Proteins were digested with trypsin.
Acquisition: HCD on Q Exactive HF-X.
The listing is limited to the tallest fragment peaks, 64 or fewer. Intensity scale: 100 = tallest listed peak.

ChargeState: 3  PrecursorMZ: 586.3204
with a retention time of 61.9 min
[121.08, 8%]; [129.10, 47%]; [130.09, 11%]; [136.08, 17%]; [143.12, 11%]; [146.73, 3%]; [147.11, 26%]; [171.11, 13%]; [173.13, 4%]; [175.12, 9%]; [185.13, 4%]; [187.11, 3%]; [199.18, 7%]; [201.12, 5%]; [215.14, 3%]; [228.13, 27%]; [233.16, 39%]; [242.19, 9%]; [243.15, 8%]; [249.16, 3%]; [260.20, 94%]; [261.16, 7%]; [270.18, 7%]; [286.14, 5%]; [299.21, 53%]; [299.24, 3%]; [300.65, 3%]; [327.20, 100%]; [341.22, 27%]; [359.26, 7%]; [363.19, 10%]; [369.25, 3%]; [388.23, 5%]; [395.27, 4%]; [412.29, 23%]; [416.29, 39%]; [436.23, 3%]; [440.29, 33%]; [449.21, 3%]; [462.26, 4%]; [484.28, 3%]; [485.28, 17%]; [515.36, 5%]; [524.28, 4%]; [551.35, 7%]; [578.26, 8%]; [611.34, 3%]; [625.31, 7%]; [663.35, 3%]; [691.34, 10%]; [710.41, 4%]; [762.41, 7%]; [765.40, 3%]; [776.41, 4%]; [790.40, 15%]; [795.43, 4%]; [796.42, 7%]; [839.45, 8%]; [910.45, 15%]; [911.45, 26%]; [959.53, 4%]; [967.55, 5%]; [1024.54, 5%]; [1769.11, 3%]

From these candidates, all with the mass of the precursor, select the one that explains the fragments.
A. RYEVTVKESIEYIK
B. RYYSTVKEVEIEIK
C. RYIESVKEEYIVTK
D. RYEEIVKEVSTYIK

D, peptide RYEEIVKEVSTYIK.

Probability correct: 99%
Fragment ions: 147.11 = y1 +K; 260.20 = y2 +I; 611.34 = y5 +STY; 710.41 = y6 +V; 839.45 = y7 +E; 967.55 = y8 +K; 484.28 = y8^2+; 449.21 = b3 +RYE; 578.26 = b4 +E; 691.34 = b5 +I; 790.40 = b6 +V; 524.28 = b8^2+ +KE; 129.10 = y1-H2O; 130.09 = y1-NH3; 242.19 = y2-H2O; 663.35 = a5; 136.08 = Imm-Y